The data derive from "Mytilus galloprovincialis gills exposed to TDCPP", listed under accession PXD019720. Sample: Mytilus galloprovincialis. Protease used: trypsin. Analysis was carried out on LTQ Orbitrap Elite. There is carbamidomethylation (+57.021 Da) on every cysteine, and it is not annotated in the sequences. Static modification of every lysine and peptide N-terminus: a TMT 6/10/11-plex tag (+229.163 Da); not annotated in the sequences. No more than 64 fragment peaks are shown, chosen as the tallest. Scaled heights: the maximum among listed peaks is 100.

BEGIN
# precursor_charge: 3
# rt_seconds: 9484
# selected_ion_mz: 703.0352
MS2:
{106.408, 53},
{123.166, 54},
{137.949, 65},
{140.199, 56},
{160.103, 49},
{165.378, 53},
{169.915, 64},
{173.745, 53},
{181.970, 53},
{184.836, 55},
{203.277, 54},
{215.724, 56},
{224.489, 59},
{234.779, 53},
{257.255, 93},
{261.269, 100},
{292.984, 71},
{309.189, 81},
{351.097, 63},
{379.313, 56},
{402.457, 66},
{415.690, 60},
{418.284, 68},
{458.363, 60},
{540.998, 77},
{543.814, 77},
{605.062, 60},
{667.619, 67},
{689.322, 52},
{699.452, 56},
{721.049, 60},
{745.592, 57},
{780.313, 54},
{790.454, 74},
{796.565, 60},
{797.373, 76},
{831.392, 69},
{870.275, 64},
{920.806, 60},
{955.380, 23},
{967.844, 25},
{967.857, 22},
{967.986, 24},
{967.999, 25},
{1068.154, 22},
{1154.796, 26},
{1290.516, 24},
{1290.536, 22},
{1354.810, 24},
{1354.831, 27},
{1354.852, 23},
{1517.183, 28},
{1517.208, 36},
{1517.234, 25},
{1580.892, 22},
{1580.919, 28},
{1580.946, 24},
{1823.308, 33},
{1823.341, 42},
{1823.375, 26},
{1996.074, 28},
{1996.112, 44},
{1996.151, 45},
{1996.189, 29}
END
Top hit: CGNQAAIMELDDALK 35%
Observed mass: 2106.084 Da
What each peak is: 689.322 [b4], 790.454 [y5], 831.392 [b6]